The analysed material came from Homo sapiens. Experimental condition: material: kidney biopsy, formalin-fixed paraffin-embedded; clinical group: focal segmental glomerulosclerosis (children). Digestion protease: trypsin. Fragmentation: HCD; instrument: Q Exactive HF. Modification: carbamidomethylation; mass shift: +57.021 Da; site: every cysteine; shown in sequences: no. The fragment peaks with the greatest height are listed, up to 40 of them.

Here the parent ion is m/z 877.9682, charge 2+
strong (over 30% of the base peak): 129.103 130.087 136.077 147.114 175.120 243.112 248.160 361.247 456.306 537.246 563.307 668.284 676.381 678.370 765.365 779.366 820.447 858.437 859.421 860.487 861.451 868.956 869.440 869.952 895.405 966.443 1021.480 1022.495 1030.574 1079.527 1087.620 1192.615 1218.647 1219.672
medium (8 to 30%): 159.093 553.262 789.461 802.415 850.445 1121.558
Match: N(deam)GGLGHMNIALLSDLTK
Estimated confidence: confident, 99%
Other candidates: none in contention
Mods: deamidation on N1
Theoretical neutral mass: 1753.9033 Da
Share of listed intensity explained: 47%
Bond coverage: 11 of 16
From protein: Thioredoxin-dependent peroxide reductase, mitochondrial (PRDX3, P30048)
Protein positions: 150-166
Observed mass: 1753.922 Da
Order not fixed by the main ion series: G2-G5, N8-I9, S13-D14
Ion assignments: 129.103 y1-H2O; 130.087 y1-NH3; 147.114 y1; 248.160 y2; 361.247 y3; 537.246 b6; 563.307 y5; 668.284 b7; 676.381 y6; 678.370 y12(2+); 789.461 y7; 820.447 y16(2+); 868.956 precursor-H2O(2+); 869.440 precursor-NH3(2+); 895.405 b9; 966.443 b10; 1079.527 b11; 1087.620 y10; 1192.615 b12